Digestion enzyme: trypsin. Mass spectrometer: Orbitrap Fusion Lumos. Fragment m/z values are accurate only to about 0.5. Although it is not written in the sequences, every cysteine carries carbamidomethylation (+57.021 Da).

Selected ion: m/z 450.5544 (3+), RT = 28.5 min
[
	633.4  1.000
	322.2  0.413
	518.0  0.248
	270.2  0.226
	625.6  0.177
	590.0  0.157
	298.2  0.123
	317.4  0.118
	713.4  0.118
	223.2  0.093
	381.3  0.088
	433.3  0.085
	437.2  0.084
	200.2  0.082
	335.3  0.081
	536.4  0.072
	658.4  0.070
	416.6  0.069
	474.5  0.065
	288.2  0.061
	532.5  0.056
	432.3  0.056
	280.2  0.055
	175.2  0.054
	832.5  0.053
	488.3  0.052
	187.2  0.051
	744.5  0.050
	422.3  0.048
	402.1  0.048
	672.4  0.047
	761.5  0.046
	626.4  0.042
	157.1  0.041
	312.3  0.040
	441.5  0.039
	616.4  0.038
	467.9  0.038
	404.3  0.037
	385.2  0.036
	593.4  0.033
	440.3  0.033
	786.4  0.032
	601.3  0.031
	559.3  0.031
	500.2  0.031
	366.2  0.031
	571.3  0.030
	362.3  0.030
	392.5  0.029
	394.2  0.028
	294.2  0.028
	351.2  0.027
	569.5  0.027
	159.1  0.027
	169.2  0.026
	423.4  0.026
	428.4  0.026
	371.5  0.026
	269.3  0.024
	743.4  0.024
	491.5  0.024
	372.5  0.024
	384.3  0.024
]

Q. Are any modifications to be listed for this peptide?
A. None to report.

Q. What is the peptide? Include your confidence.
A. EWSDAKPVDFR
Chance of being right: 0.99

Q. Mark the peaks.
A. [(175.2, "y1"), (322.2, "y2"), (437.2, "y3"), (536.4, "y4"), (633.4, "y5"), (317.4, "y5++"), (761.5, "y6"), (381.3, "y6++"), (832.5, "y7"), (518.0, "y9++"), (157.1, "y1-H2O"), (298.2, "b2-H2O"), (385.2, "b3-H2O"), (500.2, "b4-H2O"), (288.2, "a2"), (159.1, "imm W")]